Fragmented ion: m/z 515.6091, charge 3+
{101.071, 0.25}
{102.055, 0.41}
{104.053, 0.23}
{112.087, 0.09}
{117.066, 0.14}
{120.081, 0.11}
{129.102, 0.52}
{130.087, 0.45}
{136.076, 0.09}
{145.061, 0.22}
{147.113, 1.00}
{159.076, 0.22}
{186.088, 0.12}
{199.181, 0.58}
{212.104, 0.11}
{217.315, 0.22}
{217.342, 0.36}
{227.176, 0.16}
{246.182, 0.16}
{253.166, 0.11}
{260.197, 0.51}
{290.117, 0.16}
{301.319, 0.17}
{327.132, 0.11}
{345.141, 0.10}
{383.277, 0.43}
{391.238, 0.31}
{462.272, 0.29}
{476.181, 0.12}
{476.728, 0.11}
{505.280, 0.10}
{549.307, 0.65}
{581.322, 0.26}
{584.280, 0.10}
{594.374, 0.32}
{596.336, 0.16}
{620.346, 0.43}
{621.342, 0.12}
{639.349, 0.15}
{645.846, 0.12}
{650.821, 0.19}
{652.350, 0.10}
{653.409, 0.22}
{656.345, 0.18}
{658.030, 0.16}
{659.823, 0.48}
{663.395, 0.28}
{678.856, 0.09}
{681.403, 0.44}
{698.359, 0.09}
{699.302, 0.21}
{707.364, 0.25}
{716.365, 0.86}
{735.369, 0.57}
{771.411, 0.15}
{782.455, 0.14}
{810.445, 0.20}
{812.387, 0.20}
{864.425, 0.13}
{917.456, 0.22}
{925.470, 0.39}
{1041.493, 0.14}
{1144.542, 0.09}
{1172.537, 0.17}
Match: ILRPGGSEDASAMLK
Match confidence: high
Molecular formula: C65H113N19O22S
Calculated monoisotopic mass: 1543.8028 Da
Precursor mass error: +1.7 ppm
Share of listed intensity explained: 71%
Cleavages seen: 12 of 14
Protein's organism: Mus musculus
Termini: one end was not made by the enzyme
Peak labels: 102.055 imm E; 104.053 imm M; 112.087 imm R-NH3; 117.066 int(GS-CO); 129.102 y1-H2O; 130.087 y1-NH3; 145.061 int(GS); 147.113 y1; 159.076 int(AS); 199.181 a2; 212.104 int(PGG); 227.176 b2; 260.197 y2; 290.117 int(SAM); 345.141 int(DASA); 383.277 b3; 391.238 y3; 462.272 y4; 549.307 y5; 594.374 b6; 620.346 y6; 650.821 y13-H2O^2+; 653.409 a7; 659.823 y13^2+; 663.395 b7-H2O; 681.403 b7; 707.364 y14-H2O^2+; 716.365 y14^2+; 735.369 y7; 782.455 a8; 810.445 b8; 925.470 b9; 1144.542 y12-H2O

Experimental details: The sample originates from Mus musculus. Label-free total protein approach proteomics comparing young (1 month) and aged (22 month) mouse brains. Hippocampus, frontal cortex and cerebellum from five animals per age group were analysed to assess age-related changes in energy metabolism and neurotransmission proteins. Sample details: strain: C57BL/10J; extract: SDS lysate, MED FASP LysC and trypsin digest. The proteins had been digested by trypsin. Note that the data were acquired on Q Exactive HF with HCD fragmentation.